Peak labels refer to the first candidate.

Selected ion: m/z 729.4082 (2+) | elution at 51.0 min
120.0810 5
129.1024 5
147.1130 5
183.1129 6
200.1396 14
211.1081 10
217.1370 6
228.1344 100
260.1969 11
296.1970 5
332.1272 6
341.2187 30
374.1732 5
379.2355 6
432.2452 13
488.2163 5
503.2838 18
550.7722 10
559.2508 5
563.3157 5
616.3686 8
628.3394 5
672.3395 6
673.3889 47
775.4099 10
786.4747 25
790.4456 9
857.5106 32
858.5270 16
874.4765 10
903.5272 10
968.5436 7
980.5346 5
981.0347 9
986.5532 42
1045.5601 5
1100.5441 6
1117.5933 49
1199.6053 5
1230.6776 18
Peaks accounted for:
y1: 147.1130
y2: 260.1969
y4: 432.2452
y5: 503.2838
y6: 616.3686
y7: 673.3889
y8: 786.4747
y9: 857.5106
y10: 986.5532
y11: 1117.5933
y12: 1230.6776
b2: 228.1344
b3: 341.2187
b6: 672.3395
y1-H2O: 129.1024
y10-H2O: 968.5436
b2-NH3: 211.1081
a2: 200.1396
internal-MEA: 332.1272
internal-IME: 374.1732
internal-NIME: 488.2163
Leading candidate: INIMEALGLAGDLK, near certain, 99%
Modified residues: none; Calculated monoisotopic mass: 1456.7960 Da; Error: +4.0 ppm; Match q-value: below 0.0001; Neutral mass: 1456.802 Da; Order not fixed by the main ion series: I1-N2, G11-D12

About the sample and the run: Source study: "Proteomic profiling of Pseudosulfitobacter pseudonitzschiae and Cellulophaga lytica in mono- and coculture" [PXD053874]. Species in the dataset: Cellulophaga lytica and Pseudosulfitobacter pseudonitzschiae. The sample: material: cells from agar colonies; medium: RMAR agar (1.2% agar). The proteins had been digested by trypsin. Instrument: Orbitrap Exploris 480 (fragmentation by HCD).